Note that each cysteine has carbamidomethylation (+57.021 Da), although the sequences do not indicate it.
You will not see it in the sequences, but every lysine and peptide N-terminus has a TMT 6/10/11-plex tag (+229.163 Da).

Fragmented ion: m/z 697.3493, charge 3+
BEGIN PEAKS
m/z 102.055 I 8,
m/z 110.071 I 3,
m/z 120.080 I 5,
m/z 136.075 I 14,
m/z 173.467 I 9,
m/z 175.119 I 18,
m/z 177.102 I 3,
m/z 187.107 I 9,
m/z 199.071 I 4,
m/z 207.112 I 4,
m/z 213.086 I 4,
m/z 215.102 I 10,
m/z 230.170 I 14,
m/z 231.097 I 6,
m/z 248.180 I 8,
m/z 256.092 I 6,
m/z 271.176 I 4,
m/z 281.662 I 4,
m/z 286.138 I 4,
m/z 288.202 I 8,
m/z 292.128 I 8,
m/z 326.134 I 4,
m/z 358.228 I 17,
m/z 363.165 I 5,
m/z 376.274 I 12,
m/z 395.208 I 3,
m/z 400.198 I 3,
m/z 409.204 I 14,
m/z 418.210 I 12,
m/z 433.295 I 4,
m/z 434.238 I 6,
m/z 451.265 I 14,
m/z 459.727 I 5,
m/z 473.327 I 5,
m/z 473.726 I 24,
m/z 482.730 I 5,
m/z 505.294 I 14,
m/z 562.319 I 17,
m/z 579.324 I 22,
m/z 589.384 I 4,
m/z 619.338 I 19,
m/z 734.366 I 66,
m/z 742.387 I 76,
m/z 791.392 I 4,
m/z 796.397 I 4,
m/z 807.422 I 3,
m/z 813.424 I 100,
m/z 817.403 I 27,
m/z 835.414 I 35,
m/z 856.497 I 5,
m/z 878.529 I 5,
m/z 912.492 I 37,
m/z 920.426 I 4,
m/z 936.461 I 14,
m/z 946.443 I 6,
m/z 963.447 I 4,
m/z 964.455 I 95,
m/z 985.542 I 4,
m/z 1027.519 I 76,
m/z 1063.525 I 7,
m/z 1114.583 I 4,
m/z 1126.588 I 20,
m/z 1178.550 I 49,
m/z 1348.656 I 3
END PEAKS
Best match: QFGGDTEVDVAYQYLR (high)
Molecular formula: C91[13C]4H141N22[15N]O30 | Precursor mass error: -2.8 ppm | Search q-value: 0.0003 | Protein match: Tryptophan--tRNA ligase, cytoplasmic (CTHT_0061760, G0SFE5) | Protein's organism: Chaetomium thermophilum | Neutral mass: 2089.026 Da | Stretches of unproven order: none
Assignments:
BEGIN PEAKS
m/z 102.055 I 8 "imm. E",
m/z 110.071 I 3 "unknown",
m/z 120.080 I 5 "imm. F",
m/z 136.075 I 14 "imm. Y",
m/z 173.467 I 9 "unknown",
m/z 175.119 I 18 "y1",
m/z 177.102 I 3 "unknown",
m/z 187.107 I 9 "int(VD-CO)",
m/z 199.071 I 4 "unknown",
m/z 207.112 I 4 "unknown",
m/z 213.086 I 4 "int(TE-H2O)",
m/z 215.102 I 10 "int(VD)",
m/z 230.170 I 14 "tag ion",
m/z 231.097 I 6 "int(TE)",
m/z 248.180 I 8 "unknown",
m/z 256.092 I 6 "unknown",
m/z 271.176 I 4 "y2-NH3",
m/z 281.662 I 4 "unknown",
m/z 286.138 I 4 "int(DVA)",
m/z 288.202 I 8 "y2",
m/z 292.128 I 8 "int(YQ)",
m/z 326.134 I 4 "unknown",
m/z 358.228 I 17 "b1",
m/z 363.165 I 5 "int(AYQ)",
m/z 376.274 I 12 "unknown",
m/z 395.208 I 3 "unknown",
m/z 400.198 I 3 "unknown",
m/z 409.204 I 14 "unknown",
m/z 418.210 I 12 "unknown",
m/z 433.295 I 4 "unknown",
m/z 434.238 I 6 "y3-NH3",
m/z 451.265 I 14 "y3",
m/z 459.727 I 5 "unknown",
m/z 473.327 I 5 "unknown",
m/z 473.726 I 24 "unknown",
m/z 482.730 I 5 "unknown",
m/z 505.294 I 14 "b2",
m/z 562.319 I 17 "b3",
m/z 579.324 I 22 "y4",
m/z 589.384 I 4 "unknown",
m/z 619.338 I 19 "b4",
m/z 734.366 I 66 "b5",
m/z 742.387 I 76 "y5",
m/z 791.392 I 4 "unknown",
m/z 796.397 I 4 "y6-NH3",
m/z 807.422 I 3 "a6",
m/z 813.424 I 100 "y6",
m/z 817.403 I 27 "b6-H2O",
m/z 835.414 I 35 "b6",
m/z 856.497 I 5 "unknown",
m/z 878.529 I 5 "unknown",
m/z 912.492 I 37 "y7",
m/z 920.426 I 4 "unknown",
m/z 936.461 I 14 "a7",
m/z 946.443 I 6 "b7-H2O",
m/z 963.447 I 4 "unknown",
m/z 964.455 I 95 "b7",
m/z 985.542 I 4 "unknown",
m/z 1027.519 I 76 "y8",
m/z 1063.525 I 7 "b8",
m/z 1114.583 I 4 "unknown",
m/z 1126.588 I 20 "y9",
m/z 1178.550 I 49 "b9",
m/z 1348.656 I 3 "b11"
END PEAKS

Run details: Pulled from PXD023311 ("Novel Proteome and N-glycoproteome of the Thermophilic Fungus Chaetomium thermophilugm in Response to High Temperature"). Sample organism: Thermochaetoides thermophila. The sample: strain: CGMCC 3.17990; material: mycelium; medium: CCM medium; time: 3 days growth; temperature: 30, 50 and 55 °C mixed in one TMT set; fraction: 13. Digested with trypsin. Note that the data were acquired on Q Exactive Plus with HCD fragmentation.